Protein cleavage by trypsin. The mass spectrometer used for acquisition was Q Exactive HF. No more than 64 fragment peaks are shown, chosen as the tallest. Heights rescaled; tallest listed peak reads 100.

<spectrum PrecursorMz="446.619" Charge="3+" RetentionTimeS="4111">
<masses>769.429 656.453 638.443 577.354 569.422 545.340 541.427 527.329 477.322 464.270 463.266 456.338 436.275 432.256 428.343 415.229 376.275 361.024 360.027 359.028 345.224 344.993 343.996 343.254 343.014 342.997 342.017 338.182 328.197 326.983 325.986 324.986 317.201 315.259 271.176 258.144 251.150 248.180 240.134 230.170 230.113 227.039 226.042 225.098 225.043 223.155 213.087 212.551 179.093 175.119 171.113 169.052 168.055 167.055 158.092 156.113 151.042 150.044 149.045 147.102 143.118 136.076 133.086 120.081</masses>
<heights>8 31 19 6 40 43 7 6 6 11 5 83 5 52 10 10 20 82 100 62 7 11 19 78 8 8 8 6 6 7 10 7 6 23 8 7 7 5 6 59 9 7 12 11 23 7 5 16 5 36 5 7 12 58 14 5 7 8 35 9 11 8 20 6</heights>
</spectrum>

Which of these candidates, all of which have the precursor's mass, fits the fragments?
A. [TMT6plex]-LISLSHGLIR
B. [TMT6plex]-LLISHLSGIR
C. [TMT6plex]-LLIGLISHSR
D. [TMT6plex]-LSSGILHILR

Option B. b and y ion matches: 4 for A, 9 for B, 5 for C and 2 for D.

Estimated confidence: 99%
Fragment assignments:
158.092 → y1-NH3+
175.119 → y1+
230.170 → tag ion
240.134 → int. LSG-H2O
258.144 → int. LSG
271.176 → y2-NH3+
315.259 → a1+
328.197 → y3-NH3+
338.182 → int. ISH
343.254 → b1+
345.224 → y3+
415.229 → y4-NH3+
428.343 → a2+
432.256 → y4+
456.338 → b2+
527.329 → y5-H2O+
541.427 → a3+
545.340 → y5+
569.422 → b3+
638.443 → b4-H2O+
656.453 → b4+
769.429 → y7+